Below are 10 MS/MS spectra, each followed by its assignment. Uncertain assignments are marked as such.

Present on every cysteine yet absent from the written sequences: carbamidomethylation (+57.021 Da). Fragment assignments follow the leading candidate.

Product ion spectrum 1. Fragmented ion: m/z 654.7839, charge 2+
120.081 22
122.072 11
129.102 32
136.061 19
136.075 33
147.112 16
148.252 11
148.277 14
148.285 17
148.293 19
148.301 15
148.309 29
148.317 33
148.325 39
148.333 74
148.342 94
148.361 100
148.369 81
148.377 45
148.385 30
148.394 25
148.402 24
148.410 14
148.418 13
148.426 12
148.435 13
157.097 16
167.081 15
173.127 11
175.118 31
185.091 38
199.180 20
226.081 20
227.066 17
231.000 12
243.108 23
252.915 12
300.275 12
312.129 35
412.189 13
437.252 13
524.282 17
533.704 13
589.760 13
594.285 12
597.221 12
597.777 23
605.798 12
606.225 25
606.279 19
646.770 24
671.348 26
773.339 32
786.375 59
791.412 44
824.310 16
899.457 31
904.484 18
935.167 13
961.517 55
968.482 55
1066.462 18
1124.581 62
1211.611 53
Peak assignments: 175.118 y1, 437.252 y3, 524.282 y4, 671.348 y5, 786.375 y6, 899.457 y7, 1066.462 y8, 243.108 b2, 968.482 y8-H3PO4, 226.081 b2-NH3, 312.129 b3-H3PO4, 605.798 precursor-H3PO4²⁺, 120.081 imm. F, 136.075 imm. Y
Proposed peptide: NQS(+79.97)IDFSYVR [high, 99%]
Calculated monoisotopic mass: 1307.5547 Da

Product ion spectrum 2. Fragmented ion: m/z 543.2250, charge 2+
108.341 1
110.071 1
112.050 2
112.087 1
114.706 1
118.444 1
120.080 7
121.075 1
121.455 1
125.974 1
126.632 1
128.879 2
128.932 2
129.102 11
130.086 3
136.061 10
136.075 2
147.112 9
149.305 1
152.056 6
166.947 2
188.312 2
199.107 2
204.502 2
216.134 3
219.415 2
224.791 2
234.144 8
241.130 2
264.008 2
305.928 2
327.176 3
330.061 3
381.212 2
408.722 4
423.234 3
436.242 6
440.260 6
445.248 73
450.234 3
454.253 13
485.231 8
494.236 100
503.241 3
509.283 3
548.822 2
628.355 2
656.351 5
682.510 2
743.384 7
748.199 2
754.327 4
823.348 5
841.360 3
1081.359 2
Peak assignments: 147.112 y1, 234.144 y2, 381.212 y3, 129.102 y1-H2O, 130.086 y1-NH3, 216.134 y2-H2O, 450.234 y4-H3PO4, 241.130 b2-NH3, 327.176 b3-H3PO4, 440.260 b4-H3PO4, 754.327 b6-H3PO4, 841.360 b7-H3PO4, 494.236 precursor-H3PO4²⁺, 112.087 imm. R-NH3, 120.080 imm. F
Proposed peptide: TRS(+79.97)IS(+79.97)FSK [medium, 75%] / T(+79.97)RSIS(+79.97)FSK [very low, 25%]

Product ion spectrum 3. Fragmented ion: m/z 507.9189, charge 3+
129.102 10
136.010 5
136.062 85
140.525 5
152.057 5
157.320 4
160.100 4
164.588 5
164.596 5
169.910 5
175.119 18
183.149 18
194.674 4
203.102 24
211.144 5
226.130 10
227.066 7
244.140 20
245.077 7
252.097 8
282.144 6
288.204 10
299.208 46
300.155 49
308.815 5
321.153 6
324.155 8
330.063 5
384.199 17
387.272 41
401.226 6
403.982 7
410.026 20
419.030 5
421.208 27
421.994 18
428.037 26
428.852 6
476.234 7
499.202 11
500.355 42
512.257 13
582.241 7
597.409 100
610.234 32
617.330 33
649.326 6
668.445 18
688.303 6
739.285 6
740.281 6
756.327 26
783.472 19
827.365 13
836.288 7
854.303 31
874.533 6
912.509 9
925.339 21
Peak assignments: 175.119 y1, 288.204 y2, 387.272 y3, 500.355 y4, 597.409 y5, 299.208 y5²⁺, 668.445 y6, 783.472 y7, 912.509 y8, 244.140 b2, 610.234 b5, 854.303 b7, 925.339 b8, 226.130 b2-H2O, 384.199 b4-H3PO4, 512.257 b5-H3PO4, 321.153 b6-H3PO4²⁺, 756.327 b7-H3PO4, 836.288 b7-H2O, 827.365 b8-H3PO4, 582.241 a5, 183.149 internal-PI-CO, 211.144 internal-PI, 227.066 internal-ED-H2O, 245.077 internal-ED
Proposed peptide: RSS(+79.97)AQEDAPIVIR [medium, 75%] / RS(+79.97)SAQEDAPIVIR [very low, 25%]

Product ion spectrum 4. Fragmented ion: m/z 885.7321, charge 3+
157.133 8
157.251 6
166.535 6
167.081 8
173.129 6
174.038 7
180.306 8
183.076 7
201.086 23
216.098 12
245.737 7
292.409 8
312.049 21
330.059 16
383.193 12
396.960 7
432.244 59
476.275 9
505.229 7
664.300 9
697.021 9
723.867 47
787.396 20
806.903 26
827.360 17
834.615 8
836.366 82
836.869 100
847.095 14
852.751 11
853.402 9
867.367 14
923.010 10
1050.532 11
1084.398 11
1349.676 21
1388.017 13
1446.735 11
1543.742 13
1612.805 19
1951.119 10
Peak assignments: no ion series assigned
Proposed peptide: not identified

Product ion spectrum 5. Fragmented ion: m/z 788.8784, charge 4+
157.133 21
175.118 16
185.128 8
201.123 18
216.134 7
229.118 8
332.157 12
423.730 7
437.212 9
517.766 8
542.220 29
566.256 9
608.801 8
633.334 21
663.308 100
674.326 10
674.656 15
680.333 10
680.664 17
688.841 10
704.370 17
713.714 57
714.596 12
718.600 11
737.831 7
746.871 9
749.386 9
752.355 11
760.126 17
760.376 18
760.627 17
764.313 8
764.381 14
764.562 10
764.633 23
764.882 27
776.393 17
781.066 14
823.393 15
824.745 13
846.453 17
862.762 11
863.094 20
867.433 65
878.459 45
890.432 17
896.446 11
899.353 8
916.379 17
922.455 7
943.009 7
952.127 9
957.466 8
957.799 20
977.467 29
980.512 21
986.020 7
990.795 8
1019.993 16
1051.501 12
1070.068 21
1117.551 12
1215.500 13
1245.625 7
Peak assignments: 175.118 y1, 437.212 y3, 633.334 y5, 704.370 y6, 867.433 y7, 980.512 y8, 1245.625 y10, 878.459 y15²⁺, 986.020 y17²⁺, 1070.068 y19²⁺, 713.714 y19³⁺, 781.066 y21³⁺, 824.745 y22³⁺, 862.762 y23³⁺, 896.446 y24³⁺, 185.128 b2, 916.379 b9-H3PO4, 157.133 a2, 764.381 precursor-H3PO4⁴⁺, 1051.501 precursor³⁺, 332.157 internal-YAP, 764.633 precursor-H3PO4⁴⁺ 13C, 764.882 precursor-H3PO4⁴⁺ 13C2, 863.094 y23³⁺ 13C
Proposed peptide: ALS(+79.97)NTNMSDPASKPNSLVQHLYAPVFDR [low, 45%] / ALSNTNMS(+79.97)DPASKPNSLVQHLYAPVFDR [very low, 30%] / ALSNT(+79.97)NMSDPASKPNSLVQHLYAPVFDR [very low, 20%]

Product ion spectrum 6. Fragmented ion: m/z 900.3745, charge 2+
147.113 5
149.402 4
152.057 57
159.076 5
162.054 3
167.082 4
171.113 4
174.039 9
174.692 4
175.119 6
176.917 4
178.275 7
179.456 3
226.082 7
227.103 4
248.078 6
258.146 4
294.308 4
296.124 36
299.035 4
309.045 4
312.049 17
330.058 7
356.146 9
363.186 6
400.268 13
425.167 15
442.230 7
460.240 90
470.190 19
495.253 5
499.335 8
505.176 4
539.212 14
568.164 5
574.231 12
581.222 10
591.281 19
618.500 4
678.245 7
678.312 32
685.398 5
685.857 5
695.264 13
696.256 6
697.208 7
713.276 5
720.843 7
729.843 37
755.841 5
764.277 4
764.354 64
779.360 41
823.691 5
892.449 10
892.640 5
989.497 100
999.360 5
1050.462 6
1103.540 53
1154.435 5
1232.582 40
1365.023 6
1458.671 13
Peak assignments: 147.113 y1, 363.186 y3, 460.240 y4, 591.281 y5, 678.312 y6, 779.360 y7, 892.449 y8, 989.497 y9, 495.253 y9²⁺, 1103.540 y10, 1232.582 y11, 1458.671 y13, 729.843 y13²⁺, 568.164 b5, 697.208 b6, 258.146 y2-H2O, 442.230 y4-H2O, 720.843 y13-H2O²⁺, 764.354 y14-H3PO4²⁺, 470.190 b5-H3PO4, 713.276 b7-H3PO4, 227.103 internal-PE, 356.146 internal-PEE
Proposed peptide: SSS(+79.97)PEENPITSMPSEK [fairly high, 85%] / S(+79.97)SSPEENPITSMPSEK [very low, 5%]
Calculated monoisotopic mass: 1798.7332 Da

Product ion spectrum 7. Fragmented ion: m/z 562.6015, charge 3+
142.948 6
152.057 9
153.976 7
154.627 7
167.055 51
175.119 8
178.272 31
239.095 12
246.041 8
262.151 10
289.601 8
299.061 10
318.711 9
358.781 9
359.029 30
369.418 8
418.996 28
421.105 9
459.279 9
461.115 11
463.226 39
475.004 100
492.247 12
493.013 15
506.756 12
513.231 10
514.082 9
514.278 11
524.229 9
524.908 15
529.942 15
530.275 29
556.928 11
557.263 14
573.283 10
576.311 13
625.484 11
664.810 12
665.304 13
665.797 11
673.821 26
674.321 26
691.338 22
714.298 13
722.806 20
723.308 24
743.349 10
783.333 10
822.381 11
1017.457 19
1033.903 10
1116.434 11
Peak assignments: 175.119 y1, 262.151 y2, 463.226 y4, 576.311 y5, 691.338 y6, 722.806 y12²⁺, 524.908 y13³⁺, 1017.457 y9-H3PO4, 573.283 y10-H3PO4²⁺, 673.821 y12-H3PO4²⁺, 714.298 y12-NH3²⁺, 506.756 b9-H3PO4²⁺, 529.942 precursor-H3PO4³⁺, 556.928 precursor-NH3³⁺, 530.275 precursor-H3PO4³⁺ 13C, 557.263 precursor-NH3³⁺ 13C, 674.321 y12-H3PO4²⁺ 13C, 723.308 y12²⁺ 13C
Proposed peptide: LKNSKS(+79.97)QEDISNSR [fairly high, 95%] / LKNS(+79.97)KSQEDISNSR [very low, 5%]
Calculated monoisotopic mass: 1684.7781 Da

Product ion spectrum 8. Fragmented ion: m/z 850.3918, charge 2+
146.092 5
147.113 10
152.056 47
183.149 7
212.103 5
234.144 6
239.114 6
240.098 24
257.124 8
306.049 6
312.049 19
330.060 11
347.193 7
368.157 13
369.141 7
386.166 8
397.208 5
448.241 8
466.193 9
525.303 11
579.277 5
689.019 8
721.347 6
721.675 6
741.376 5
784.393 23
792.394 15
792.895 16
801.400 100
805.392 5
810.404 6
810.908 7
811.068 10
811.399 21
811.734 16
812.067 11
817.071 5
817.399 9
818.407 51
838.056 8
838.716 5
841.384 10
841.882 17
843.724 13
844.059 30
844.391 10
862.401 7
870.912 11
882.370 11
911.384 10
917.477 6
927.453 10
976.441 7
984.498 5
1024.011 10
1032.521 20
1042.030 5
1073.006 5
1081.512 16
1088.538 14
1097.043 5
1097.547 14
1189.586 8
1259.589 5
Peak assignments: 147.113 y1, 347.193 y3, 448.241 y4, 721.347 y6, 818.407 y7, 917.477 y8, 1088.538 y10, 1189.586 y11, 882.370 b8, 784.393 b8-H3PO4, 801.400 precursor-H3PO4²⁺, 841.384 precursor-H2O²⁺, 841.882 precursor-NH3²⁺
Proposed peptide: KTNS(+79.97)TGNVPCLTAEK [low, 45%] / KT(+79.97)NSTGNVPCLTAEK [low, 45%]

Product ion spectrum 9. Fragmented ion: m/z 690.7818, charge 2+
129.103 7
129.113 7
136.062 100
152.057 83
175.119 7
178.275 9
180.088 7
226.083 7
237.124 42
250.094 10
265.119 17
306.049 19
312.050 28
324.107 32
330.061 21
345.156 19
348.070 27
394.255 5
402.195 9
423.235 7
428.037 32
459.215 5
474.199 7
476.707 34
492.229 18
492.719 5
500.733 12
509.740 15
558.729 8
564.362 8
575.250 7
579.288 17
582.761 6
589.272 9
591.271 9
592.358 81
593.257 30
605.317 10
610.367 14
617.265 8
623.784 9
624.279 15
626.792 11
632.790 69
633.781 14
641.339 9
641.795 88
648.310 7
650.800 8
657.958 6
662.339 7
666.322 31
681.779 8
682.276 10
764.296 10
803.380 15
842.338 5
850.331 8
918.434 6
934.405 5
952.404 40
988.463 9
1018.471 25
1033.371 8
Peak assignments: 175.119 y1, 423.235 y3, 764.296 y6, 558.729 y9²⁺, 265.119 b2, 617.265 b5, 579.288 y5-H3PO4, 666.322 y6-H3PO4, 803.380 y7-H3PO4, 402.195 y7-H3PO4²⁺, 459.215 y8-H3PO4²⁺, 1018.471 y9-H3PO4, 509.740 y9-H3PO4²⁺, 591.271 y10-H3PO4²⁺, 237.124 a2, 589.272 a5, 641.795 precursor-H3PO4²⁺, 681.779 precursor-H2O²⁺, 682.276 precursor-NH3²⁺, 129.113 imm. R
Proposed peptide: TYTNHSSS(+79.97)FTR [low, 45%] / TYTNHSS(+79.97)SFTR [low, 40%] / TYTNHS(+79.97)SSFTR [very low, 10%]

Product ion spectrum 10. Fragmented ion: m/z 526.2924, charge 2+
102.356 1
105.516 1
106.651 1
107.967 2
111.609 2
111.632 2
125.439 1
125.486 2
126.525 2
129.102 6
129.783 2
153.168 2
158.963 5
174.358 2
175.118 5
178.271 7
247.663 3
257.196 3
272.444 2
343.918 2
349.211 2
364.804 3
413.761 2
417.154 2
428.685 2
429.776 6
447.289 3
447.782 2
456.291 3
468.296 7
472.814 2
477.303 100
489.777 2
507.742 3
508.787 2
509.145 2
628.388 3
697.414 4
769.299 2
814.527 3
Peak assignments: no ion series assigned
Proposed peptide: no peptide assigned

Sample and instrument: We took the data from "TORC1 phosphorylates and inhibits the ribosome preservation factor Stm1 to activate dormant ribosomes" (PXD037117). The study's record names Saccharomyces cerevisiae and Homo sapiens. Acquisition instrument: Orbitrap Fusion Lumos.